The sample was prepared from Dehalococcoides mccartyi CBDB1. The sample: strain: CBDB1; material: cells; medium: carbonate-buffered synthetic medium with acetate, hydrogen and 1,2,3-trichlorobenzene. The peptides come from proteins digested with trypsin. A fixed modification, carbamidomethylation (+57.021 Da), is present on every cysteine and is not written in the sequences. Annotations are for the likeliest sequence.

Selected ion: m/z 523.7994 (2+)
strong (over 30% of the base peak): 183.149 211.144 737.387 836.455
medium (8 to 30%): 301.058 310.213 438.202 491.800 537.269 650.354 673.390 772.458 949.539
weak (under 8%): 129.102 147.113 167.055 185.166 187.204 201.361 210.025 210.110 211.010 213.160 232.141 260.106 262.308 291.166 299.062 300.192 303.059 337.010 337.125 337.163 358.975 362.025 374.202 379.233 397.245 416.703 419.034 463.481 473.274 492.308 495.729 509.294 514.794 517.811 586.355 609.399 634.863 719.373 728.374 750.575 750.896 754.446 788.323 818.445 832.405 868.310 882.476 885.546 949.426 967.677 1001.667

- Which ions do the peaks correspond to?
  147.113 -> y(1), 291.166 -> y(3), 438.202 -> y(4), 537.269 -> y(5), 650.354 -> y(6), 737.387 -> y(7), 836.455 -> y(8), 949.539 -> y(9), 211.144 -> b(2), 310.213 -> b(3), 397.245 -> b(4), 609.399 -> b(6), 129.102 -> y(1)-H2O, 374.202 -> y(4)-CH4SO, 473.274 -> y(5)-CH4SO, 586.355 -> y(6)-CH4SO, 673.390 -> y(7)-CH4SO, 719.373 -> y(7)-H2O, 772.458 -> y(8)-CH4SO, 818.445 -> y(8)-H2O, 885.546 -> y(9)-CH4SO, 379.233 -> b(4)-H2O, 882.476 -> b(9)-H2O, 183.149 -> a(2), 491.800 -> precursor-CH4SO^2, 514.794 -> precursor-H2O^2, 185.166 -> int(LV-CO), 213.160 -> int(LV), 300.192 -> int(LVS)

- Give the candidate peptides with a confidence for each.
  1) PLVSIVM[Oxidation]GSK (99%)